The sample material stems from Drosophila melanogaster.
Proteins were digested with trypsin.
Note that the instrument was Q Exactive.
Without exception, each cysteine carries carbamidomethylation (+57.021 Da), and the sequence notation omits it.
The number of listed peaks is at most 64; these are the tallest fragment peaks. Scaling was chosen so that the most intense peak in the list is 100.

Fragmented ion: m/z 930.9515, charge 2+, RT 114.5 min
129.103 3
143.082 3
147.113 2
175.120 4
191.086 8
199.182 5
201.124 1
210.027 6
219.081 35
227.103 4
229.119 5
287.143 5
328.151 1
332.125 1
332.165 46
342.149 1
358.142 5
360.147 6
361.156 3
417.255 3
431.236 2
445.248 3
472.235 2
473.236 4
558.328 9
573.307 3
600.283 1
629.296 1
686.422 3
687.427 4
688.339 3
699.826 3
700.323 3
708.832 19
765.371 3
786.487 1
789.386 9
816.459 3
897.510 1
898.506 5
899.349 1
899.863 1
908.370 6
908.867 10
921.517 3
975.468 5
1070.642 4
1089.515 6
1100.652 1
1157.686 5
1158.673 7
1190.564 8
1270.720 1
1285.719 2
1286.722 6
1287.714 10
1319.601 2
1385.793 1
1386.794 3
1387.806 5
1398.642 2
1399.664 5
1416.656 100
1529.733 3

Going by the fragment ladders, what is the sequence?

The precursor at m/z 930.9515, charge 2+, has a neutral mass of 1859.888 Da.

y ladder as read from the C-terminus, with water plus a proton (19.018) as the base:
y1 175.120: +156.102 = R
y3 431.236: +256.116 = a gap consistent with Q + Q
y5 688.339: +257.103 = a gap that could be A + W, or C(+57.02) + P, or E + Q
y6 789.386: +101.047 = T
y7 975.468: +186.082 = W
y8 1089.515: +114.047 = N
y9 1190.564: +101.049 = T
y10 1319.601: +129.037 = E
y11 1416.656: +97.055 = P
y12 1529.733: +113.077 = L/I
From the final y ion to the whole peptide (MH+): 331.16 = an unread stretch

Series: b; read from: N-terminus; start: a proton (1.007):
b2 219.081: +218.074 = a gap that could be A + M(+15.99), or M + S
b3 332.165: +113.084 = L/I
b4 445.248: +113.083 = L/I

These steps get as far as {218.074}LLPETNWT{257.103}{256.116}R, leaving the gaps open. L stands for leucine or isoleucine, which have the same mass.

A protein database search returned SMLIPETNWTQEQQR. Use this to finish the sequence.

218.074 = SM (calculated 218.073)
257.103 = QE (calculated 257.101)
256.116 = QQ (calculated 256.117)
Peptide mass: 1859.884 Da (calculated).

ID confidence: 0.99
Identified fragments: 1416.656: y11+ | 332.165: b3+ | 219.081: b2+ | 708.832: y11++ | 789.386: y6+ | 191.086: a2+ | 1190.564: y9+ | 1089.515: y8+ | 975.468: y7+ | 227.103: int. PE | 175.120: y1+ | 417.255: a4+ | 700.323: y11-NH3++ | 688.339: y5+ | 699.826: y11-H2O++ | 445.248: b4+ | 765.371: y12++ | 1529.733: y12+ | 1398.642: y11-H2O+ | 431.236: y3+ | 1319.601: y10+ | 328.151: int. PET